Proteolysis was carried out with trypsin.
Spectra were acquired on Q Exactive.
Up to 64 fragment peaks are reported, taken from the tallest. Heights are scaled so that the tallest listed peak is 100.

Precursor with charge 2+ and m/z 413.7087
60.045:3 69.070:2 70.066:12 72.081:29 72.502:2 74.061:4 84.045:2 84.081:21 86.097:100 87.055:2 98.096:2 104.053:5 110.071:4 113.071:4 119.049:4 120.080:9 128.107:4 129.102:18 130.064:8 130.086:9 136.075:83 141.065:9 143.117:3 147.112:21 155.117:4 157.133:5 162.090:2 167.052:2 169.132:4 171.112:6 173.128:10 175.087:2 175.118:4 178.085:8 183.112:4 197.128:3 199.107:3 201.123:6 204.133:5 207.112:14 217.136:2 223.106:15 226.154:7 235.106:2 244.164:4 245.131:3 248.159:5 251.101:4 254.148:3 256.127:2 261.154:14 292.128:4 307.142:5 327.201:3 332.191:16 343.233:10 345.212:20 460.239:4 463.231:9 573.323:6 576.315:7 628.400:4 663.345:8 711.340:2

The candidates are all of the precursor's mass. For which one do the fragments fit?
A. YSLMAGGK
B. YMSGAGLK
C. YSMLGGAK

YSLMAGGK, labeled A.

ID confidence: 0.99
Fragment ions: 60.045 [Imm-S]; 84.081 [Imm-K-NH3]; 86.097 [Imm-L/I]; 104.053 [Imm-M]; 129.102 [y(1)-H2O]; 130.086 [y(1)-NH3]; 136.075 [Imm-Y]; 147.112 [y(1)]; 173.128 [internal SL-CO]; 183.112 [internal SL-H2O]; 201.123 [internal SL]; 204.133 [y(2)]; 217.136 [internal LM-CO]; 223.106 [a(2)]; 245.131 [internal LM]; 251.101 [b(2)]; 261.154 [y(3)]; 332.191 [y(4)]; 463.231 [y(5)]; 576.315 [y(6)]; 663.345 [y(7)]